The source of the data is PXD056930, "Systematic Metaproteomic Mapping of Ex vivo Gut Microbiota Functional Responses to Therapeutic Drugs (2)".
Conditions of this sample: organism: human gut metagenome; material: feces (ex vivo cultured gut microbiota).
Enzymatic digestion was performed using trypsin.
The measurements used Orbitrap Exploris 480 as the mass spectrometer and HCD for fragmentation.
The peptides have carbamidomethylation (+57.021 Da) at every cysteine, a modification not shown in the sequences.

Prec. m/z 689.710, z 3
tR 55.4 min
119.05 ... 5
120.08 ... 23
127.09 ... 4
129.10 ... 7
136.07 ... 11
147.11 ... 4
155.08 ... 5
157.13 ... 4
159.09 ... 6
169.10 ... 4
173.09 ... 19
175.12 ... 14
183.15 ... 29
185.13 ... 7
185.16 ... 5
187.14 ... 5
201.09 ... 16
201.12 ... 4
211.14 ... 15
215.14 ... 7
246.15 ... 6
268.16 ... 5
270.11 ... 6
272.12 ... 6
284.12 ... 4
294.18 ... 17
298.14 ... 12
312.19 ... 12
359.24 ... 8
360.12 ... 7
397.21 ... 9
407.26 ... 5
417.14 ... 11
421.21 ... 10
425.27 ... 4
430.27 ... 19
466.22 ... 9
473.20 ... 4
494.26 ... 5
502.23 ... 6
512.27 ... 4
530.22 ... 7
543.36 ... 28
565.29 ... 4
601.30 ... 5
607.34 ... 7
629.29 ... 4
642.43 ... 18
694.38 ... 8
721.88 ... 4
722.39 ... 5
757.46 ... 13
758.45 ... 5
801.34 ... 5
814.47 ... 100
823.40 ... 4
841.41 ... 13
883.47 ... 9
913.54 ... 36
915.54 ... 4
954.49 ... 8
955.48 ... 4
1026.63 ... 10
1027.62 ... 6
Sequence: AEPITIGPDM[Oxidation]LVGDVIALAR
P(correct): 95%
PTMs: oxidation on M10
Monoisotopic mass: 2066.1082 Da
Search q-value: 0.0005
Precursor neutral mass: 2066.108 Da
Residues whose order the peaks leave open: A1-E2, I4-T5, G7-M10
Ion assignments: 127.09 int. GP-CO; 155.08 int. GP; 157.13 int. IA-CO; 173.09 a2+; 175.12 y1+; 183.15 int. PI-CO; 185.13 int. IA; 187.14 int. IT-CO; 201.09 b2+; 211.14 int. PI; 215.14 int. IT; 246.15 y2+; 268.16 int. IGP; 270.11 int. GPD; 272.12 int. VGD; 294.18 int. PIT-H2O; 298.14 b3+; 312.19 int. PIT; 359.24 y3+; 360.12 int. PDM[Oxidation]; 417.14 int. GPDM[Oxidation]; 425.27 int. PITI; 430.27 y4+; 473.20 int. PDM[Oxidation]L; 494.26 b5-H2O+; 512.27 b5+; 543.36 y5+; 607.34 b6-H2O+; 629.29 int. PDM[Oxidation]LVG; 642.43 y6+; 721.88 y14++; 757.46 y7+; 814.47 y8+; 913.54 y9+; 1026.63 y10+